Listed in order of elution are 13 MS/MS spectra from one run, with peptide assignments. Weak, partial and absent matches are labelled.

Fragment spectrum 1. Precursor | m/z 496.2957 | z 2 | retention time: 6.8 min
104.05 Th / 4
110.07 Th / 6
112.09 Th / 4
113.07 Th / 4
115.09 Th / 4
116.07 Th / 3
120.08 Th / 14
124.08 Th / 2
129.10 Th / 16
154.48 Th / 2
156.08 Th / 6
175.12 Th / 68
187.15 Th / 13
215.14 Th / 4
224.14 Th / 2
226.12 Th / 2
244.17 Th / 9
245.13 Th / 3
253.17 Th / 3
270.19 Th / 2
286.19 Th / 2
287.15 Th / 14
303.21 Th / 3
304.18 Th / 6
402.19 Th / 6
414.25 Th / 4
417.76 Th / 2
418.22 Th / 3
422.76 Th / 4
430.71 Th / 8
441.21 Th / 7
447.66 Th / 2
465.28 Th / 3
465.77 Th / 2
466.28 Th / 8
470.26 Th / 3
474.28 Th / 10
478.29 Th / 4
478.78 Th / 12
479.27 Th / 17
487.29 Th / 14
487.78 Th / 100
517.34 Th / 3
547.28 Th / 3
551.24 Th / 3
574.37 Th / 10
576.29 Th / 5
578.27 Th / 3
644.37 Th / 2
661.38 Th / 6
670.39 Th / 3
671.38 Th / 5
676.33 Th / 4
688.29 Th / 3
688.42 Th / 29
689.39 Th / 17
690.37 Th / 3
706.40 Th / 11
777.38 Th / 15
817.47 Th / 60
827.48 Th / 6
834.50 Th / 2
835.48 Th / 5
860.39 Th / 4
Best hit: FRNGTIKR
Confidence in the match: 95%
Other possibilities: nothing close
Annotation: imm. R-NH3 = 112.09, imm. F = 120.08, y1 = 175.12, internal-TI-CO = 187.15, internal-TI = 215.14, y2-NH3 = 286.19, b2-NH3 = 287.15, y2 = 303.21, b2 = 304.18, y7-NH3 2+ = 414.25, b3 = 418.22, y7 2+ = 422.76, parent-H2O 2+ = 487.29, parent-NH3 2+ = 487.78, y4 = 517.34, y5 = 574.37, b5 = 576.29, y6-H2O = 670.39, b6-H2O = 671.38, y6 = 688.42, b7 = 817.47, y7-NH3 = 827.48

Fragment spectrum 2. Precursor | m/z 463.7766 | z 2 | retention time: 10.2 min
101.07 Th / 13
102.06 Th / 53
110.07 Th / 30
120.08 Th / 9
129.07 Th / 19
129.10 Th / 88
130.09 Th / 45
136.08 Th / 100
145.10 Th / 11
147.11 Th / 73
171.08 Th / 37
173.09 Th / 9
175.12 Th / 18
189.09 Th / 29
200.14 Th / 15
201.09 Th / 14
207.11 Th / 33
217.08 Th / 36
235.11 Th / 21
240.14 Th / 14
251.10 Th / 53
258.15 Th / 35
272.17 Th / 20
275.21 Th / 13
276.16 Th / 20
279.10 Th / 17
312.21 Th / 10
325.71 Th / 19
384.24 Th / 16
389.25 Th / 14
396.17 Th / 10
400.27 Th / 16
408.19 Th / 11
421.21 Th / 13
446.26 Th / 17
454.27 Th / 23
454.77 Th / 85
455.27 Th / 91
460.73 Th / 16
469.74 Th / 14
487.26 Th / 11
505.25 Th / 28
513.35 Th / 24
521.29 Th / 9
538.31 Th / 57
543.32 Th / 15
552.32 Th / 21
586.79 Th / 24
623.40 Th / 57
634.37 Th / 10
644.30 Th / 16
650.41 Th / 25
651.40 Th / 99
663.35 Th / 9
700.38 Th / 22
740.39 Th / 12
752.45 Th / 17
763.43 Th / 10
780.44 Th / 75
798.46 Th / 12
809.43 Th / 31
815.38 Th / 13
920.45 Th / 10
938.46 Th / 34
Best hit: QRVPGIEK
Confidence in the match: 80%
Other possibilities: nothing close
Annotation: a1 = 101.07, imm. E = 102.06, y1-H2O = 129.10, y1-NH3 = 130.09, y1 = 147.11, y2-H2O = 258.15, y2 = 276.16, b3 = 384.24, y4 = 446.26, parent-H2O 2+ = 454.77, parent-NH3 2+ = 455.27, b5-NH3 = 521.29, b5 = 538.31, y5 = 543.32, a6 = 623.40, b6-NH3 = 634.37, b6 = 651.40, a7 = 752.45, b7 = 780.44

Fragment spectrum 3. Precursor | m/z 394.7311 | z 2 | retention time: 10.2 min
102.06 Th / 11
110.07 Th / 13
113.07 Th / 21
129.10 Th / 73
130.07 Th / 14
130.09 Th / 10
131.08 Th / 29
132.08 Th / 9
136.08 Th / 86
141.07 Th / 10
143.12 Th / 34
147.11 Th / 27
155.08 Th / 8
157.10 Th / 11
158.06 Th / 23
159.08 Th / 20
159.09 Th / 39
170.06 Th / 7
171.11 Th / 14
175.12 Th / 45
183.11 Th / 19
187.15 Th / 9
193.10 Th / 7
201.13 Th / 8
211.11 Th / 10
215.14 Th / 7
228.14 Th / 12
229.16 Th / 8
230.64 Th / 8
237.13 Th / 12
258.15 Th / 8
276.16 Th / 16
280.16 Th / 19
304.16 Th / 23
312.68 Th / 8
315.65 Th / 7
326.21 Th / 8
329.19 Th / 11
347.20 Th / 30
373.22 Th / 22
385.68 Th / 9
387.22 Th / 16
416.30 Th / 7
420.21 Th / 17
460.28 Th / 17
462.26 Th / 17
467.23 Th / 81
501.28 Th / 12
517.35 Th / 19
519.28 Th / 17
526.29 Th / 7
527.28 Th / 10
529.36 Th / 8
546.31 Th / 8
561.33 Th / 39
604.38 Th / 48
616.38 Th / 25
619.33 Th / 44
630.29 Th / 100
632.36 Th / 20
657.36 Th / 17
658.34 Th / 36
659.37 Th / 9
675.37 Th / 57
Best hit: LNTLAEK
Confidence in the match: 95%
Other possibilities: nothing close
Annotation: imm. E = 102.06, y1-H2O = 129.10, y1-NH3 = 130.09, y1 = 147.11, b2-NH3 = 211.11, b2 = 228.14, y4 2+ = 230.64, y2-H2O = 258.15, y2 = 276.16, b3 = 329.19, y3 = 347.20, y4 = 460.28, y5 = 561.33, y6-H2O = 657.36, y6-NH3 = 658.34, y6 = 675.37

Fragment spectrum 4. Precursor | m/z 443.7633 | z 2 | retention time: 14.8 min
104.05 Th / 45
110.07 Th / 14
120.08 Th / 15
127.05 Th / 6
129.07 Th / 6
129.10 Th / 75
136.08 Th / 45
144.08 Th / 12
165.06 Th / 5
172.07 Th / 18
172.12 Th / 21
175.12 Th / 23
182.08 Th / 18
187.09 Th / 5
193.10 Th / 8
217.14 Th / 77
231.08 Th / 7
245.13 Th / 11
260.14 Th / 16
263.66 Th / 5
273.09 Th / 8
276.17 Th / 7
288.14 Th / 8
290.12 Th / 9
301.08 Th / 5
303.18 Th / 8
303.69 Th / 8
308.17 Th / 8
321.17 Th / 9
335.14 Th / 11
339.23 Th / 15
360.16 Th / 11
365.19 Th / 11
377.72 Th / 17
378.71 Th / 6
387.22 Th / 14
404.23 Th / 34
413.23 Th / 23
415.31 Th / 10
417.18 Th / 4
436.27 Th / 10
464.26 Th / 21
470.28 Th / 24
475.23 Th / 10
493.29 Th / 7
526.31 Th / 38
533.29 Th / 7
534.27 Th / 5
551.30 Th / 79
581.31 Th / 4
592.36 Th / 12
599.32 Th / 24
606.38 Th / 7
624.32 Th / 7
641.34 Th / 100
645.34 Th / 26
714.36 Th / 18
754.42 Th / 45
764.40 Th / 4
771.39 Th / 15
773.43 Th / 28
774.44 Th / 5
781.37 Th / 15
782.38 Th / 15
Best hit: unassigned

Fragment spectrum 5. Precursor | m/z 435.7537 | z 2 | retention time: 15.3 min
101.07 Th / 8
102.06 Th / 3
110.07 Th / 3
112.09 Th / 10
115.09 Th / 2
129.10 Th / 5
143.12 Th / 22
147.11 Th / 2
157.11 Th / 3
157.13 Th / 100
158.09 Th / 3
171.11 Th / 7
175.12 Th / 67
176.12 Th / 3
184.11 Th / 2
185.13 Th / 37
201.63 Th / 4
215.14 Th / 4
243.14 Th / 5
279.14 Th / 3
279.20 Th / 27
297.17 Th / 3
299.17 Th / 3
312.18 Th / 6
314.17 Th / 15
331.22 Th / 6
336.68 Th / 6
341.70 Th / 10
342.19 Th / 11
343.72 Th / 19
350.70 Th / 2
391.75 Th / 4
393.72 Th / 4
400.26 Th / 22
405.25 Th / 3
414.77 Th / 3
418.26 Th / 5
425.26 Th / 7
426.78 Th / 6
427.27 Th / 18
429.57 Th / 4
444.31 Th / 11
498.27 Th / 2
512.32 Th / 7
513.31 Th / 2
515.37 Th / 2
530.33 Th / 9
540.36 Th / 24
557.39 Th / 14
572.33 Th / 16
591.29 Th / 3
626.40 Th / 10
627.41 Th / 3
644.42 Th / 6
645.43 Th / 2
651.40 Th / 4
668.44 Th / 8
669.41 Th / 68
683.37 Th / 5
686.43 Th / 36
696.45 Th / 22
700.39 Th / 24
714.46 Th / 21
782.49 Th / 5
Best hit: AVQFLHR
Confidence in the match: 70%
Other possibilities: nothing close
Annotation: imm. Q = 101.07, imm. H = 110.07, imm. R-NH3 = 112.09, a2 = 143.12, y1-H2O = 157.11, y1-NH3 = 158.09, b2 = 171.11, y1 = 175.12, y1 iso1 = 176.12, b3 = 299.17, y2 = 312.18, y5-NH3 2+ = 342.19, y5 2+ = 350.70, y3 = 425.26, y4 = 572.33, y5-NH3 = 683.37, y5 = 700.39

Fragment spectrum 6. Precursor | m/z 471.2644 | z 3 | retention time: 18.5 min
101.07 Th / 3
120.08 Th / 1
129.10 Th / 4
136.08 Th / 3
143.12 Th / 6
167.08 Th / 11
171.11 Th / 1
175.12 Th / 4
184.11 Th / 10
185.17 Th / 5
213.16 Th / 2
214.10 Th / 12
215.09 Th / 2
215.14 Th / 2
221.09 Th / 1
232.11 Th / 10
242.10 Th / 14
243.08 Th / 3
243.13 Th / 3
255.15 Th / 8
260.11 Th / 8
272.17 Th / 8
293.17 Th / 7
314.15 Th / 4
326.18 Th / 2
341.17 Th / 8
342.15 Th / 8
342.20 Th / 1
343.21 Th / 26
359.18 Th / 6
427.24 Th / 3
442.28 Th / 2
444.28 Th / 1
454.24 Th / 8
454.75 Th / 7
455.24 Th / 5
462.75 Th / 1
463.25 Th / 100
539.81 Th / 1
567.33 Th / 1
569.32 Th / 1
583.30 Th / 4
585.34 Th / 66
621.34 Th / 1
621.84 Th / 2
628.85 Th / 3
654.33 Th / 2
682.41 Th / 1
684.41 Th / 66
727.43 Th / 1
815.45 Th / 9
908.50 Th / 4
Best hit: AVYGLPEIHREK
Confidence in the match: 75%
Other possibilities: nothing close
Annotation: y1-H2O = 129.10, imm. Y = 136.08, a2 = 143.12, b2 = 171.11, y7 2+ = 454.75, y9 2+ = 539.81, y4 = 569.32, y10 2+ = 621.34, y10 2+ iso1 = 621.84, y5 = 682.41, y7 = 908.50
Likely co-fragmented peptide: QMVIEAPR/2 at m/z 472.26, with y1 = 175.12, b2 = 260.11, y2 = 272.17, y3 = 343.21, b3 = 359.18, y5 = 585.34, y6 = 684.41, y7 = 815.45

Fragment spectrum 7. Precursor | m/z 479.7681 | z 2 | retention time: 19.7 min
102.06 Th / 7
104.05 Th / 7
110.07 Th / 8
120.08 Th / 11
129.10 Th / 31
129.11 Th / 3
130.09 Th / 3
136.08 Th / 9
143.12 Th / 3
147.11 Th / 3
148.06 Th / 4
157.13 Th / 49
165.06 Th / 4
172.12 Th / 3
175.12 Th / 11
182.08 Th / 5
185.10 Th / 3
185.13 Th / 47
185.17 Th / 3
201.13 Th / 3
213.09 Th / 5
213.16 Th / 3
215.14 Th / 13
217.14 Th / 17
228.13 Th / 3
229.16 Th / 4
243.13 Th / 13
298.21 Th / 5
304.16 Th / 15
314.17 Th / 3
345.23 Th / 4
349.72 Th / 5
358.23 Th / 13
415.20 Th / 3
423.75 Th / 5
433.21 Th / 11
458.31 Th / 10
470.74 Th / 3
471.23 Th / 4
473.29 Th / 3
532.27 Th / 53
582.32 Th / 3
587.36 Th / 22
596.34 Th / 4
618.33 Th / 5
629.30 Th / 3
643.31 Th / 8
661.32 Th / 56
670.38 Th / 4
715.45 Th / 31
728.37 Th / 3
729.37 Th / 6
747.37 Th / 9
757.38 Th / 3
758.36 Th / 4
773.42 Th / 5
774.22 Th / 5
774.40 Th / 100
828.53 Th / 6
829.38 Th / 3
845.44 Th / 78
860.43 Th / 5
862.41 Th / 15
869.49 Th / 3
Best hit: IALEVEER
Confidence in the match: 99%
Other possibilities: nothing close
Annotation: imm. E = 102.06, imm. R = 129.11, a2 = 157.13, y1 = 175.12, b2 = 185.13, internal-LE-CO = 215.14, internal-LE = 243.13, b3 = 298.21, y2 = 304.16, internal-ALE = 314.17, y3 = 433.21, y4 = 532.27, y5-H2O = 643.31, y5 = 661.32, y6-NH3 = 757.38, y6 = 774.40, y7 = 845.44

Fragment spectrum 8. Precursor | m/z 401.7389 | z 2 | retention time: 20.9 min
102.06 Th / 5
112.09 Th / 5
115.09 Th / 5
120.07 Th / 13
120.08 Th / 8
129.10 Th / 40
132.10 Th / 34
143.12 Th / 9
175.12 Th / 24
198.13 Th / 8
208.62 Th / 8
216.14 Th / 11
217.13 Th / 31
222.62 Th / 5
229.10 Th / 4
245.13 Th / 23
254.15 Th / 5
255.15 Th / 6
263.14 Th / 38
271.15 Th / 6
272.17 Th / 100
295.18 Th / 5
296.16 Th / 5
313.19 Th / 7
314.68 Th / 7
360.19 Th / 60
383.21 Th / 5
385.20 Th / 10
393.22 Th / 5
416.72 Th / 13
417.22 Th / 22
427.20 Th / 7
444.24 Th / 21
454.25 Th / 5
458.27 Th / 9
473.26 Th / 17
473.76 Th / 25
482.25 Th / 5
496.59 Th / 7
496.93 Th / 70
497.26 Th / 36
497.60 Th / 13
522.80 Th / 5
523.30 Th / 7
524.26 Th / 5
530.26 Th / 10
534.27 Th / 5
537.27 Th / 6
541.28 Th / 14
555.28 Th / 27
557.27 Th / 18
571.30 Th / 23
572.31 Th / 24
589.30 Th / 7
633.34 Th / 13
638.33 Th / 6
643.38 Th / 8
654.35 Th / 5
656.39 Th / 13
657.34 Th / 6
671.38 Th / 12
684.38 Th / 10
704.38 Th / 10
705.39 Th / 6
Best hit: unidentified

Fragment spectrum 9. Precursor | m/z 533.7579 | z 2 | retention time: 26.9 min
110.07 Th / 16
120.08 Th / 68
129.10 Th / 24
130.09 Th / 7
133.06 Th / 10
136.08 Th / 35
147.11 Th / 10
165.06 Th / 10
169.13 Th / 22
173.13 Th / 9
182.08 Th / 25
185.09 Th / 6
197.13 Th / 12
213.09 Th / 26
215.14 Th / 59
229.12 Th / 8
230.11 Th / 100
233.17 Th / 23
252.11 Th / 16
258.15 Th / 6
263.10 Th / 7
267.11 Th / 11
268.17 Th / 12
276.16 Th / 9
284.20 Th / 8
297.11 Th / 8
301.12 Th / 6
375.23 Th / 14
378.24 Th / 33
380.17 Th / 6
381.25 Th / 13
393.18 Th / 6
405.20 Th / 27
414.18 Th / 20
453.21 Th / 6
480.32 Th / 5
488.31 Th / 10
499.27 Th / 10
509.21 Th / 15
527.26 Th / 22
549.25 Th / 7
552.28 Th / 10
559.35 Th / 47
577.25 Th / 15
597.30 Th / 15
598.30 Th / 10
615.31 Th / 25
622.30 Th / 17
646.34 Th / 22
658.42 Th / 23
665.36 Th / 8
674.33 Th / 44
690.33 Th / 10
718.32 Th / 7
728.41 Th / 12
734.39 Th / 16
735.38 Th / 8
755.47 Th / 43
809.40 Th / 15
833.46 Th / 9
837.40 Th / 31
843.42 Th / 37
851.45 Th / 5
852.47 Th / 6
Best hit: no confident match

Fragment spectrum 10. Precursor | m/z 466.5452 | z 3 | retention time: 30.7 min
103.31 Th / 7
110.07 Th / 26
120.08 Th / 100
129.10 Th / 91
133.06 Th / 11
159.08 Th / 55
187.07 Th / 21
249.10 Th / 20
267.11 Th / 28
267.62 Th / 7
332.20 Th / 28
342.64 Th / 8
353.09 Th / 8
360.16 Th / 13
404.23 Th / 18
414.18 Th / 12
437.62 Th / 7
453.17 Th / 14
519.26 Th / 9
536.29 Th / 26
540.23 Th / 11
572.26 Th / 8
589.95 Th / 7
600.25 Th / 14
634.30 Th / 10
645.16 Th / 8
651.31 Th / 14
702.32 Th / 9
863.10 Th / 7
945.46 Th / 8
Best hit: unidentified

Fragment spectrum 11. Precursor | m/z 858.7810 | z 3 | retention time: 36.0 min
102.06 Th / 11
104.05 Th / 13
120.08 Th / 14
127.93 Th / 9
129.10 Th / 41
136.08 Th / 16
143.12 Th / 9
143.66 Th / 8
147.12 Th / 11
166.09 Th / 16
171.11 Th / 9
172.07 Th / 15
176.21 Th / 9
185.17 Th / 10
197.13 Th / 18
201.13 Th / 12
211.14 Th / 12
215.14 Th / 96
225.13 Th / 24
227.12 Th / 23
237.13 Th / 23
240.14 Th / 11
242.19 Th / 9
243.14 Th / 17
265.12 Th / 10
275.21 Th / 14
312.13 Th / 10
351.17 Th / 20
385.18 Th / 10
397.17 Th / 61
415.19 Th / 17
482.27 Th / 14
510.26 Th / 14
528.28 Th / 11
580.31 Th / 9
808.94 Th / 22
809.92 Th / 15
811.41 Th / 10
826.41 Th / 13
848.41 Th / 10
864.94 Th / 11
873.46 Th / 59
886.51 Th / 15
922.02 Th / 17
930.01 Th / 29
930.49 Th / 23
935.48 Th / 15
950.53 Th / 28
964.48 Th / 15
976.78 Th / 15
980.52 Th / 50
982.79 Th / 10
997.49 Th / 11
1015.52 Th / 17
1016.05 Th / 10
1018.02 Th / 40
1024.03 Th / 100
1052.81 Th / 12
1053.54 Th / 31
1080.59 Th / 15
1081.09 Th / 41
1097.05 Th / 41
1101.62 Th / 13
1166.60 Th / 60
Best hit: ELGDLSTIEEEASVDEIREAIKK
Confidence in the match: 90%
Other possibilities: nothing close
Annotation: a1 = 102.06, y1-H2O = 129.10, internal-LG-CO = 143.12, y1 = 147.12, internal-LG = 171.11, internal-LS = 201.13, a2 = 215.14, b2-H2O = 225.13, internal-IK = 242.19, b2 = 243.14, y2 = 275.21, b4-H2O = 397.17, b4 = 415.19, b5-H2O = 510.26, b5 = 528.28, y14 2+ = 808.94, y15-NH3 2+ = 864.94, y15 2+ = 873.46, y16 2+ = 930.01, y17 2+ = 980.52, y18-NH3 2+ = 1015.52, y18 2+ = 1024.03, y19 2+ = 1080.59, y9 = 1101.62, y21 2+ = 1166.60

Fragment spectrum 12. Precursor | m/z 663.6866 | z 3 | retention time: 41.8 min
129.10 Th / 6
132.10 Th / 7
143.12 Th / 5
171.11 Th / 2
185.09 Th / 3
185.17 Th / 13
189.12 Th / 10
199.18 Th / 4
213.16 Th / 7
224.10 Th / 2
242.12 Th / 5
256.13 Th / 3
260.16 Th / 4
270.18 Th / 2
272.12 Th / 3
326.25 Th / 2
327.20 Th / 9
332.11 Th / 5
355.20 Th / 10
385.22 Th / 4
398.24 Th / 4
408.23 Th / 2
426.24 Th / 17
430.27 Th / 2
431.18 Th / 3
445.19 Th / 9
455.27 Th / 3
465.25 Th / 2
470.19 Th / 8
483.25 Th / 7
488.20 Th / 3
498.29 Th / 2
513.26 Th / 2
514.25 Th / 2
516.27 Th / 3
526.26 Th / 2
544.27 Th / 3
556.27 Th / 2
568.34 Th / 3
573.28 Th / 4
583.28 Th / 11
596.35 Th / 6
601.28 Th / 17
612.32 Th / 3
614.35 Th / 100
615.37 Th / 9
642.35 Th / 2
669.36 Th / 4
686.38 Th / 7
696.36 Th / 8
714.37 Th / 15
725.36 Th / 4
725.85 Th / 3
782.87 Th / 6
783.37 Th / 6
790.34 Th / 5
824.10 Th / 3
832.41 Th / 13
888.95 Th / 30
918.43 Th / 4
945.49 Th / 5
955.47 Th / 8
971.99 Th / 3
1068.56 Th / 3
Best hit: not identified

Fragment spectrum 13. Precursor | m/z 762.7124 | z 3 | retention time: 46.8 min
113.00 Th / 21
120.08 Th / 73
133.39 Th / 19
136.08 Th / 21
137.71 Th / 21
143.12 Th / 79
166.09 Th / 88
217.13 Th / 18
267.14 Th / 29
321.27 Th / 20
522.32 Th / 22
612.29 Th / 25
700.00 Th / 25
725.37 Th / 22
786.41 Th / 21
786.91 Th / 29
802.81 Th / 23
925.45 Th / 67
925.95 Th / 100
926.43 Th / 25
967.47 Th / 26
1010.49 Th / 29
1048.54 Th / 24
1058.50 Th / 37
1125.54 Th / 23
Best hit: unknown

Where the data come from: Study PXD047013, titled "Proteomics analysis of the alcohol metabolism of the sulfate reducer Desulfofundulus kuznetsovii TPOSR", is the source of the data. Sample origin: Desulfofundulus sp. TPOSR. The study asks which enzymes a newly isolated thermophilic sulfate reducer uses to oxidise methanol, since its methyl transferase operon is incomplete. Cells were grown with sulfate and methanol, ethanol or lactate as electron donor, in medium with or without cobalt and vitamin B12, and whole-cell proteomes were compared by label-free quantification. The sample: strain: TPOSR (DSM 110707); genome: GCF_011393055.1; material: cells; treatment: methanol (20 mM) as electron donor; time: mid-exponential phase. The enzyme used for digestion was trypsin. The spectra come from Orbitrap Exploris 480, and fragmentation was by HCD.